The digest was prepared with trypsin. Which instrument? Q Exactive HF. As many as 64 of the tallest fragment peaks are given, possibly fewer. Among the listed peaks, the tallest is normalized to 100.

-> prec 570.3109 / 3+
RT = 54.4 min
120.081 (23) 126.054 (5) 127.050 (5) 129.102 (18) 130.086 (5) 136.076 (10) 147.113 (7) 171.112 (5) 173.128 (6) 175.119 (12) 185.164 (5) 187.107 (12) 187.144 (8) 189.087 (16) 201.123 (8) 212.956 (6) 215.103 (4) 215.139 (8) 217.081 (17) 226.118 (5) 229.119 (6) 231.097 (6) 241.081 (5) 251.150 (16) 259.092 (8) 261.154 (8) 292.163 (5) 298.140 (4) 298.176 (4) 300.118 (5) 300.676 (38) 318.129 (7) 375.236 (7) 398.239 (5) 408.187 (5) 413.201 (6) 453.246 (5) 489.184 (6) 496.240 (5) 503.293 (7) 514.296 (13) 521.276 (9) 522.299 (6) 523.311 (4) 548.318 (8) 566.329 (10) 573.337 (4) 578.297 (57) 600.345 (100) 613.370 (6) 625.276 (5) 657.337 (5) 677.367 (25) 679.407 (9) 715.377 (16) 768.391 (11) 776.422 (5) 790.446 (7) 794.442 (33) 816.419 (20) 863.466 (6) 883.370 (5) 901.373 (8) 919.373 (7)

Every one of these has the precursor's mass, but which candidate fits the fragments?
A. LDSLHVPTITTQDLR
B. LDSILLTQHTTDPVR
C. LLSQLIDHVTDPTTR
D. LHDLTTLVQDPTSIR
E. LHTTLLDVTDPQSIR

Option E. Totals of matched b and y ions: 3 for A, 2 for B, 1 for C, 6 for D and 12 for E.

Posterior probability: 0.99
Interpreted peaks: 173.13: int. VT-CO, 175.12: y1, 187.11: int. DV-CO, 187.14: int. TL-CO, 201.12: int. VT, 215.10: int. DV, 215.14: int. TL, 226.12: int. PQ, 229.12: int. LD, 251.15: b2, 292.16: y5-NH3++, 300.68: y5++, 375.24: y3, 413.20: int. VTDP, 453.25: b4, 503.29: y4, 548.32: b5-H2O, 566.33: b5, 600.35: y5, 679.41: b6, 715.38: y6, 776.42: b7-H2O, 794.44: b7, 816.42: y7
Probably mixed in: SETITEEELVGLM[Oxidation]NK, charge 3, m/z 570.28; its peaks: 147.11: y1, 217.08: b2, 261.15: y2, 318.13: b3, 521.28: y4, 578.30: y5, 677.37: y6, 790.45: y7